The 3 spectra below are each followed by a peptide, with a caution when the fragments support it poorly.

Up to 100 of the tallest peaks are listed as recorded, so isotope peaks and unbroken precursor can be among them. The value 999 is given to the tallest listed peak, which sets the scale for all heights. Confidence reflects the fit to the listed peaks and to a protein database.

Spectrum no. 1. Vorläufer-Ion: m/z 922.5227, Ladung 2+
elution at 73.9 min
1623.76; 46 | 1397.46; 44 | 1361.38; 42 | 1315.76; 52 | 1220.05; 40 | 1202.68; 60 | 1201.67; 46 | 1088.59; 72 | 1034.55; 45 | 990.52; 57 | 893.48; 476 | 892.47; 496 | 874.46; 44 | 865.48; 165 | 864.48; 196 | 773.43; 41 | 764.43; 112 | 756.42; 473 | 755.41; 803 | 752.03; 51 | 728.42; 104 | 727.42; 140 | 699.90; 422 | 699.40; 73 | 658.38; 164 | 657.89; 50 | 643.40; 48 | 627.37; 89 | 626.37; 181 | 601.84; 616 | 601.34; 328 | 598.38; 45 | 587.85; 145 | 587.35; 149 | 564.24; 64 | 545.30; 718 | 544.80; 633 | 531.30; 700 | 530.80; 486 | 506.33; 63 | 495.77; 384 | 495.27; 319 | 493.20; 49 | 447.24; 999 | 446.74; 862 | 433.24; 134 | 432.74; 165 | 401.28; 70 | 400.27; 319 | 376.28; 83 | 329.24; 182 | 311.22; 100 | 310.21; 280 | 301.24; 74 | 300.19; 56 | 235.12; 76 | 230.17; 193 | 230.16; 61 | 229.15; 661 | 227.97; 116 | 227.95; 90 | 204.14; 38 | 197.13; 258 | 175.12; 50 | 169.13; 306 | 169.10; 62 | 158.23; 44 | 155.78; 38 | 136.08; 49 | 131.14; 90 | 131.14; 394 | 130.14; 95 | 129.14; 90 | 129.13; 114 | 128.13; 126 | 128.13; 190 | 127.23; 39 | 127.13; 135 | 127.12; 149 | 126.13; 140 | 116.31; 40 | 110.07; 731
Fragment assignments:
m/z 229.15: y2
m/z 300.19: y3
m/z 329.24: b1
m/z 400.27: b2
m/z 626.37: b4
m/z 755.41: b5
m/z 892.47: b6
m/z 495.27: b7++
m/z 1088.59: b8
m/z 544.80: b8++
m/z 1201.67: b9
m/z 601.34: b9++
m/z 657.89: b10++
m/z 874.46: b6-H2O
m/z 699.40: b11-H2O++
m/z 301.24: a1
m/z 598.38: a4
m/z 727.42: a5
m/z 864.48: a6
m/z 310.21: internal PVL
m/z 493.20: internal PEEH
m/z 110.07: immonium H
m/z 230.17: whole tag
m/z 126.13: reporter ion
m/z 127.12: reporter ion
m/z 127.13: reporter ion
m/z 128.13: reporter ion
m/z 128.13: reporter ion
m/z 129.13: reporter ion
m/z 129.14: reporter ion
m/z 130.14: reporter ion
m/z 131.14: reporter ion
m/z 131.14: reporter ion
m/z 230.16: y2 M+1
m/z 311.22: internal PVL M+1
m/z 401.28: b2 M+1
m/z 495.77: b7++ M+1
m/z 545.30: b8++ M+1
m/z 627.37: b4 M+1
m/z 728.42: a5 M+1
m/z 756.42: b5 M+1
m/z 865.48: a6 M+1
m/z 893.48: b6 M+1
m/z 1202.68: b9 M+1
Call: (tmt)-VAPEEHPVLLTEAPL (prob. 0.99)
Cleavages seen: 11 of 14

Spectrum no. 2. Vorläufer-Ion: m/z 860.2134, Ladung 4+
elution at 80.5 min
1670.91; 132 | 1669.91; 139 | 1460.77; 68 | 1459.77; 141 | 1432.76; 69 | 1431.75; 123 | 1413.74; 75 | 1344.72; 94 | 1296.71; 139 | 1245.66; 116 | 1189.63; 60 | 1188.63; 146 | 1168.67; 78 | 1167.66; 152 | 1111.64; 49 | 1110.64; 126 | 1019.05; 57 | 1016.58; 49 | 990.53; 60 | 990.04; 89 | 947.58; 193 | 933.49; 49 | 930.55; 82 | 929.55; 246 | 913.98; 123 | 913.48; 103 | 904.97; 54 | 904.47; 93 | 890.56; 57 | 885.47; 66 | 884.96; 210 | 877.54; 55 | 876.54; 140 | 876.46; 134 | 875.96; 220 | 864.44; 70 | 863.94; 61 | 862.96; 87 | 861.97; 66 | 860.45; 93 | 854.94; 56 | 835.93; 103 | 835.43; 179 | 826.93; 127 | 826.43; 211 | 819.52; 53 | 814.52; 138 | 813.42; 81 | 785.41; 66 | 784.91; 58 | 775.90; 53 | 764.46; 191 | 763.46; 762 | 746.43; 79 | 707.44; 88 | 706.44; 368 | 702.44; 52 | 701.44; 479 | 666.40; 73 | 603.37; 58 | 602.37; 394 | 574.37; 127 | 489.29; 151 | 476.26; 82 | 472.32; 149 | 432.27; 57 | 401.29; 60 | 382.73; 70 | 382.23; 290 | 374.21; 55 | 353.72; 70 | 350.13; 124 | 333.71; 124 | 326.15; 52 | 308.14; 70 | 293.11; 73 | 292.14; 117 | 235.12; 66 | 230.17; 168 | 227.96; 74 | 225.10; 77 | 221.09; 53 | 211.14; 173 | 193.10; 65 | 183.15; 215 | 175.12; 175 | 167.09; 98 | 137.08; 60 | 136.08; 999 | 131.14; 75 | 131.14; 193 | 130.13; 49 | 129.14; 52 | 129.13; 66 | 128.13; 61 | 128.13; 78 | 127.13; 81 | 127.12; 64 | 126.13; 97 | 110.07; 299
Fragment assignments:
m/z 175.12: y1
m/z 401.29: y3
m/z 472.32: y4
m/z 666.40: y5
m/z 333.71: y5++
m/z 763.46: y6
m/z 382.23: y6++
m/z 876.54: y7
m/z 947.58: y8
m/z 1110.64: y9
m/z 1167.66: y10
m/z 1296.71: y11
m/z 1459.77: y12
m/z 1669.91: y14
m/z 432.27: b2
m/z 489.29: b3
m/z 602.37: b4
m/z 701.44: b5
m/z 814.52: b6
m/z 929.55: b7
m/z 1016.58: b8
m/z 1188.63: b10
m/z 1245.66: b11
m/z 1344.72: b12
m/z 1431.75: b13
m/z 784.91: b14++
m/z 835.43: b15++
m/z 884.96: b16++
m/z 933.49: b17++
m/z 990.04: b18++
m/z 746.43: y6-NH3
m/z 1413.74: b13-H2O
m/z 775.90: b14-H2O++
m/z 826.43: b15-H2O++
m/z 875.96: b16-H2O++
m/z 574.37: a4
m/z 183.15: internal PI-CO
m/z 193.10: internal GY-CO
m/z 211.14: internal PI
m/z 221.09: internal GY
m/z 225.10: internal SH
m/z 292.14: internal PH(cam)
m/z 293.11: internal YE
m/z 308.14: internal SHT-H2O
m/z 326.15: internal SHT
m/z 350.13: internal YEG
m/z 374.21: internal PIY
m/z 476.26: internal ALPH(cam)
m/z 110.07: immonium H
m/z 136.08: immonium Y
m/z 230.17: whole tag
m/z 126.13: reporter ion
m/z 127.12: reporter ion
m/z 127.13: reporter ion
m/z 128.13: reporter ion
m/z 128.13: reporter ion
m/z 129.13: reporter ion
m/z 129.14: reporter ion
m/z 130.13: reporter ion
m/z 131.14: reporter ion
m/z 131.14: reporter ion
m/z 137.08: immonium Y M+1
m/z 382.73: y6++ M+1
m/z 603.37: b4 M+1
m/z 702.44: b5 M+1
m/z 764.46: y6 M+1
m/z 785.41: b14++ M+1
m/z 826.93: b15-H2O++ M+1
m/z 835.93: b15++ M+1
m/z 876.46: b16-H2O++ M+1
m/z 877.54: y7 M+1
m/z 885.47: b16++ M+1
m/z 930.55: b7 M+1
m/z 990.53: b18++ M+1
m/z 1111.64: y9 M+1
m/z 1168.67: y10 M+1
m/z 1189.63: b10 M+1
m/z 1432.76: b13 M+1
m/z 1460.77: y12 M+1
m/z 1670.91: y14 M+1
Call: (tmt)-TTGIVLDSGDGVSHTVPIYEGYALPH(cam)AILR (prob. 0.75)

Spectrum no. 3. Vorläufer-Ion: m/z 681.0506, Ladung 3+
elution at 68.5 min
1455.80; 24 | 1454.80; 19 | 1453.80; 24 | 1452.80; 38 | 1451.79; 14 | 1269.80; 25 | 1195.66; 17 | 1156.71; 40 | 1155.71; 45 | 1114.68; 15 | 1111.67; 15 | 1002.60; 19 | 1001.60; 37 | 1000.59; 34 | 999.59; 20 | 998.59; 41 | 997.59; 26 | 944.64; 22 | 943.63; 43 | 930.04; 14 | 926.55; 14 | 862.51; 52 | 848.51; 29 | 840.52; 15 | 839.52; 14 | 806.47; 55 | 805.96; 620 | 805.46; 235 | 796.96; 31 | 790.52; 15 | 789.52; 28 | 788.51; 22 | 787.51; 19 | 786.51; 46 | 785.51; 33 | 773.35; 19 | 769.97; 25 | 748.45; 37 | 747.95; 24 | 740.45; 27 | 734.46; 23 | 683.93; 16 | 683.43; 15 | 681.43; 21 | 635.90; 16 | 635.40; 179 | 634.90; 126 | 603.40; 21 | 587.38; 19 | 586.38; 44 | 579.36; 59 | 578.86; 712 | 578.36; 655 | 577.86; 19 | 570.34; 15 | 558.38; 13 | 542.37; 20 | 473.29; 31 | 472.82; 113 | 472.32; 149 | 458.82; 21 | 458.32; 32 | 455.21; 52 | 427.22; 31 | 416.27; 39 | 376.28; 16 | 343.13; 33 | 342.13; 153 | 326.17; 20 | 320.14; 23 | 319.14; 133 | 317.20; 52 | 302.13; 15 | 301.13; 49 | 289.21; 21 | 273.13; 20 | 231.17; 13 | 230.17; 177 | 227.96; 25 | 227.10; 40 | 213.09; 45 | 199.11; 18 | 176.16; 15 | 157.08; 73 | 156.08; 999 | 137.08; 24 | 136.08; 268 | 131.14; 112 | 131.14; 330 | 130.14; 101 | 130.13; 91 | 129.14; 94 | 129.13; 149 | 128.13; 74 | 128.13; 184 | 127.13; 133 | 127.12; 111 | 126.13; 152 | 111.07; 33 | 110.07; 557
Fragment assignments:
m/z 156.08: y1
m/z 319.14: y2
m/z 773.35: y6
m/z 317.20: b1
m/z 416.27: b2
m/z 473.29: b3
m/z 586.38: b4
m/z 943.63: b5
m/z 472.32: b5++
m/z 1155.71: b7
m/z 578.36: b7++
m/z 634.90: b8++
m/z 683.43: b9++
m/z 747.95: b10++
m/z 805.46: b11++
m/z 301.13: y2-H2O
m/z 289.21: a1
m/z 558.38: a4
m/z 199.11: internal PE-CO
m/z 213.09: internal PD
m/z 227.10: internal PE
m/z 326.17: internal PDI
m/z 342.13: internal PED
m/z 455.21: internal DIPE
m/z 570.34: internal K(tmt)PD
m/z 110.07: immonium H
m/z 136.08: immonium Y
m/z 230.17: whole tag
m/z 126.13: reporter ion
m/z 127.12: reporter ion
m/z 127.13: reporter ion
m/z 128.13: reporter ion
m/z 128.13: reporter ion
m/z 129.13: reporter ion
m/z 129.14: reporter ion
m/z 130.13: reporter ion
m/z 130.14: reporter ion
m/z 131.14: reporter ion
m/z 131.14: reporter ion
m/z 111.07: immonium H M+1
m/z 137.08: immonium Y M+1
m/z 157.08: y1 M+1
m/z 231.17: whole tag M+1
m/z 302.13: y2-H2O M+1
m/z 320.14: y2 M+1
m/z 343.13: internal PED M+1
m/z 472.82: b5++ M+1
m/z 578.86: b7++ M+1
m/z 579.36: b7++ M+2
m/z 587.38: b4 M+1
m/z 635.40: b8++ M+1
m/z 635.90: b8++ M+2
m/z 683.93: b9++ M+1
m/z 748.45: b10++ M+1
m/z 944.64: b5 M+1
m/z 1156.71: b7 M+1
Call: (tmt)-SVGLK(tmt)PDIPEDLYH (prob. 0.99)
Cleavages seen: 12 of 13

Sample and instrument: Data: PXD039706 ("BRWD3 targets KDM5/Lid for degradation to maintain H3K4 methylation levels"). The origin of the sample is Drosophila melanogaster. Experimental condition: material: embryos; time: 18-24 h after egg laying; extract: anti-HA immunoprecipitation; mixed conditions: BRWD3-HA IP and Oregon-R control IP, 3 replicates each. The proteins underwent trypsin digestion. Recorded with HCD fragmentation (instrument: Orbitrap Fusion).